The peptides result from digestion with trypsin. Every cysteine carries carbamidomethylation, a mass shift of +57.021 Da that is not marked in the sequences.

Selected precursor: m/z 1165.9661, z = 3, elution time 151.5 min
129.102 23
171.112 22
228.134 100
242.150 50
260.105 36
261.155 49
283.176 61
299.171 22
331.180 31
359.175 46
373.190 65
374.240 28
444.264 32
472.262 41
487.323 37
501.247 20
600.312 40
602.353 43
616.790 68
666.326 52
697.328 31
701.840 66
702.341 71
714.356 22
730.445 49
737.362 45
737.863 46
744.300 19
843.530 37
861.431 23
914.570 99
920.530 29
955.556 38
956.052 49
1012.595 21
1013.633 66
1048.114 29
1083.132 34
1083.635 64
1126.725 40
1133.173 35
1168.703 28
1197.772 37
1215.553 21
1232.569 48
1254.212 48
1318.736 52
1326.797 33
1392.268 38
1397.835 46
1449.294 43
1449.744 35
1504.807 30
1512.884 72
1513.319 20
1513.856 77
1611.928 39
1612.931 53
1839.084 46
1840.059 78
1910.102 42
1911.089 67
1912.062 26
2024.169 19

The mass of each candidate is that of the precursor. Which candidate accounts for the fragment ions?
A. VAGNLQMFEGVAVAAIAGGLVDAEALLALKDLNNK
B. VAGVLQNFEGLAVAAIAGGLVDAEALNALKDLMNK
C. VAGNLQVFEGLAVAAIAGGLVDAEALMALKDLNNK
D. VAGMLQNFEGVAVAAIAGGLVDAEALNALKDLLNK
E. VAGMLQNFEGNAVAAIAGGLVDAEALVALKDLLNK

Option E.

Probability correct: 99%
Matched peaks: y1-H2O+ (129.102), b2+ (171.112), b3+ (228.134), int(LQ) (242.150), int(AGM) (260.105), y2+ (261.155), int(IAGG) (299.171), a4+ (331.180), b4+ (359.175), int(MLQ) (373.190), y3+ (374.240), a5+ (444.264), b5+ (472.262), y4+ (487.323), b6+ (600.312), y5+ (602.353), b7-NH3+ (697.328), b7+ (714.356), y6+ (730.445), y7+ (843.530), b8+ (861.431), y8+ (914.570), y19++ (955.556), y19++ M+1 (956.052), y9+ (1013.633), y22++ (1083.132), y22++ M+1 (1083.635), y10+ (1126.725), y11+ (1197.772), b12-NH3+ (1215.553), b12+ (1232.569), y12+ (1326.797), y13+ (1397.835), y14+ (1512.884), y15+ (1611.928), y15+ M+1 (1612.931), y18+ (1839.084), y19+ (1910.102)